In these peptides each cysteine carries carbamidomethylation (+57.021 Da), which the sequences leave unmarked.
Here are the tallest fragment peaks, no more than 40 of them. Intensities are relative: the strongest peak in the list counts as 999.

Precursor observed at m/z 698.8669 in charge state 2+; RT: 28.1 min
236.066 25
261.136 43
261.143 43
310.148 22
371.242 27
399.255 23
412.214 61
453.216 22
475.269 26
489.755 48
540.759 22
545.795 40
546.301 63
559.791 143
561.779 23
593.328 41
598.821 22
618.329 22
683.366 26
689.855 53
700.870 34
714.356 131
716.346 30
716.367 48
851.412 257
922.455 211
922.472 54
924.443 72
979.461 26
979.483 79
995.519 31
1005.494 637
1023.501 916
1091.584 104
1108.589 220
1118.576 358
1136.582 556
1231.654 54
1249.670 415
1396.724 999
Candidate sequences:
#1 TIRPMDHATILE: 0.99
Modifications: none; Calculated mass: 1395.7180 Da; Precursor error: +0.9 ppm; Intensity explained: 86%; Bond coverage: 7 of 11; From protein: Pyruvate dehydrogenase E1 component subunit beta (CCNA_01800, A0A0H3C950); Measured neutral mass: 1395.719 Da; Peptide ends: one end was not made by the enzyme; Residues whose order the peaks leave open: T1-R3, P4-D6
Labelled peaks: 261.143 y2 | 310.148 internal-HAT | 371.242 b3 | 399.255 internal-ATIL | 453.216 b8-NH3^2+ | 475.269 y4 | 546.301 y5 | 559.791 b10-H2O^2+ | 683.366 y6 | 689.855 parent-H2O^2+ | 714.356 b6 | 851.412 b7 | 922.455 b8 | 1005.494 b9-H2O | 1023.501 b9 | 1108.589 a10 | 1118.576 b10-H2O | 1136.582 b10 | 1231.654 b11-H2O | 1249.670 b11 | 1396.724 parent

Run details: The sample was sourced from Caulobacter vibrioides NA1000. The sample: strain: NA1000; medium: PYE. The digesting enzyme was trypsin. Mass spectrometer: timsTOF Pro.